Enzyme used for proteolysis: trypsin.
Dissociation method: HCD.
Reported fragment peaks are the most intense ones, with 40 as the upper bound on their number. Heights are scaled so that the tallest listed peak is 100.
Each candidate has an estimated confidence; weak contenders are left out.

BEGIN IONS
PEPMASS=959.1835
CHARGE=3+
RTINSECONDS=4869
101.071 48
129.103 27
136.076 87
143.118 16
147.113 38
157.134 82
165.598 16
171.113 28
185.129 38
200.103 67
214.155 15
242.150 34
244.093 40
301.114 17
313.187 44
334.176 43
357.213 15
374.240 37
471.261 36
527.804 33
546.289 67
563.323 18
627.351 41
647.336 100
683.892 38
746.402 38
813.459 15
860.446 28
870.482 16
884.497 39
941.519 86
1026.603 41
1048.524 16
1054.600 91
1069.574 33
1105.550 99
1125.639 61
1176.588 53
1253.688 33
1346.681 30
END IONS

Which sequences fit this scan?
AISSAVRQAGIAQLYGIAGSTNVTGDQVK (almost certain)

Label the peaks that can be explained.
imm(Q) at 101.071, y_1-H2O at 129.103, imm(Y) at 136.076, int. AV-CO at 143.118, y_1 at 147.113, a_2 at 157.134, int. AV at 171.113, b_2 at 185.129, int. QA at 200.103, int. QL-CO at 214.155, int. QL at 242.150, int. DQ at 244.093, int. GDQ at 301.114, int. IAQ at 313.187, int. LYG at 334.176, y_3-NH3 at 357.213, y_3 at 374.240, b_10++ at 471.261, b_11++ at 527.804, y_5 at 546.289, b_12++ at 563.323, b_13++ at 627.351, y_6 at 647.336, b_14++ at 683.892, y_7 at 746.402, b_8 at 813.459, y_8 at 860.446, b_9 at 884.497, b_10 at 941.519, a_11 at 1026.603, y_10 at 1048.524, b_11 at 1054.600, y_11 at 1105.550, b_12 at 1125.639, y_12 at 1176.588, b_13 at 1253.688, y_14 at 1346.681

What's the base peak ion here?
Identity of m/z 647.336: y_6 - the last 6 residues (TGDQVK), charge 1+.

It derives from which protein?
Fructose-1,6-bisphosphatase 1 (Fbp1, Q9QXD6), residues 44 to 72.